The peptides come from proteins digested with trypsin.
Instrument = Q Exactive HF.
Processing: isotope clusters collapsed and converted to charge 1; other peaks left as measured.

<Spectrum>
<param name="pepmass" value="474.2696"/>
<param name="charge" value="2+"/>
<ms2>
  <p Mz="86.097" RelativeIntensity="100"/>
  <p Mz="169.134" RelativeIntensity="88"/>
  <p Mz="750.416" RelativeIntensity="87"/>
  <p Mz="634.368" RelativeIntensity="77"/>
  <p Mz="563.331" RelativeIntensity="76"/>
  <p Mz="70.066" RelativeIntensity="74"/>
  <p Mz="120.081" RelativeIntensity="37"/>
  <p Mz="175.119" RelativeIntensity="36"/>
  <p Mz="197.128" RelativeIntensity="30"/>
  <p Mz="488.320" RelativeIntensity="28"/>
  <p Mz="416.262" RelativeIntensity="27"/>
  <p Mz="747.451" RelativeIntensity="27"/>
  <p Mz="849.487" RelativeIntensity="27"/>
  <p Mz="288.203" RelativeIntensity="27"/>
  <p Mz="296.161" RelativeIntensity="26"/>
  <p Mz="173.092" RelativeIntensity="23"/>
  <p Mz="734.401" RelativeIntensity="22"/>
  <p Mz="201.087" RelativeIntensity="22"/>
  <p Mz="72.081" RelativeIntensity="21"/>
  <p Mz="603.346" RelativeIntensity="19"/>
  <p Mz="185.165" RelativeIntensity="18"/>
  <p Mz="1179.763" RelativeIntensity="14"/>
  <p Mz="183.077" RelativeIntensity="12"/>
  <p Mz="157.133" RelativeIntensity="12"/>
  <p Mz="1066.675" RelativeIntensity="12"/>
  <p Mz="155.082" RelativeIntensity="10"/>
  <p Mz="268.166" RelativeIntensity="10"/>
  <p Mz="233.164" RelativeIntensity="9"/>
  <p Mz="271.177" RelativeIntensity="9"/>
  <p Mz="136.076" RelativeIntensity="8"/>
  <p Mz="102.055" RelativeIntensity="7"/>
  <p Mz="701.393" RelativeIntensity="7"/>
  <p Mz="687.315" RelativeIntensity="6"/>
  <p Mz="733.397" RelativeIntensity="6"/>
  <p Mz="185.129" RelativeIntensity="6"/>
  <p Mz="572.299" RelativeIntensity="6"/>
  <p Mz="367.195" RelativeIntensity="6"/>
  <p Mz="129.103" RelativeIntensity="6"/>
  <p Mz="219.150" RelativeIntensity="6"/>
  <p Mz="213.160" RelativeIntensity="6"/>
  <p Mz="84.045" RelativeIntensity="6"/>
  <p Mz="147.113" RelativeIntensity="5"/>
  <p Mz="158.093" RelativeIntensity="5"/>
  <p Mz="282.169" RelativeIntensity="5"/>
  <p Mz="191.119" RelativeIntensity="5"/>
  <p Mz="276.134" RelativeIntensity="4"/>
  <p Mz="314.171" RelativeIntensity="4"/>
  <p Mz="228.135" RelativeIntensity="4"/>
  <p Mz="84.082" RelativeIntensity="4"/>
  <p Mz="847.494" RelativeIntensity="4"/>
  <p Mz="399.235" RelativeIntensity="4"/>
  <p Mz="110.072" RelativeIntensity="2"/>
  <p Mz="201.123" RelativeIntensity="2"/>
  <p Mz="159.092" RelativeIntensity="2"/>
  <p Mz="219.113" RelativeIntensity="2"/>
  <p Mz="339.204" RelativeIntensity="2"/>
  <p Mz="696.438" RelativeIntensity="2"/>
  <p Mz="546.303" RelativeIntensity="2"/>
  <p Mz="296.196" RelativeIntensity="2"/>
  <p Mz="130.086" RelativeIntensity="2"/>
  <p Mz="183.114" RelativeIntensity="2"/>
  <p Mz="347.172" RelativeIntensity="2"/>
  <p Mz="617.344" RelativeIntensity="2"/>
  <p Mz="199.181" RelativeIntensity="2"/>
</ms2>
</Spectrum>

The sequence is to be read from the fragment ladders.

The precursor has m/z 474.2696 and charge 2+, which gives a neutral mass of 946.525 Da.

y ions in order from the C-terminus, measured from water plus a proton (19.018):
y1 175.119: +156.101 = R
y2 288.203: +113.084 = L/I
y3 416.262: +128.059 = Q
y4 563.331: +147.069 = F
y5 634.368: +71.037 = A
y6 747.451: +113.083 = L/I
Delta (MH+ - last y): 200.08 = a gap, perhaps A + E, or C + P

b ladder from the N-terminus, baseline proton = 1.007:
b2 201.087: +200.080 = a gap, perhaps A + E, or C + P
b3 314.171: +113.084 = L/I

From these steps alone: <200.080>LAFQLR. Leu and Ile weigh the same, so both are written L.

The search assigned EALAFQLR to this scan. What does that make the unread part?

Gap 200.080 -> EA (200.080)
Whole peptide: calculated 946.524 Da, measured 946.525.

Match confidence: confident
Ion assignments:
immonium E-18 84.045
immonium L/I 86.097
a1 102.055
immonium F 120.081
int. AL-28 157.133
y1-17 158.093
a2 173.092
y1 175.119
b2-18 183.077
int. AL 185.129
int. AF-28 191.119
b2 201.087
int. AF 219.113
y2-17 271.177
int. FQ 276.134
y4^2 282.169
y2 288.203
b3-18 296.161
b3 314.171
int. AFQ 347.172
b4-18 367.195
y3-17 399.235
y3 416.262
y4-17 546.303
y4 563.331
y5-17 617.344
y5 634.368
y6 747.451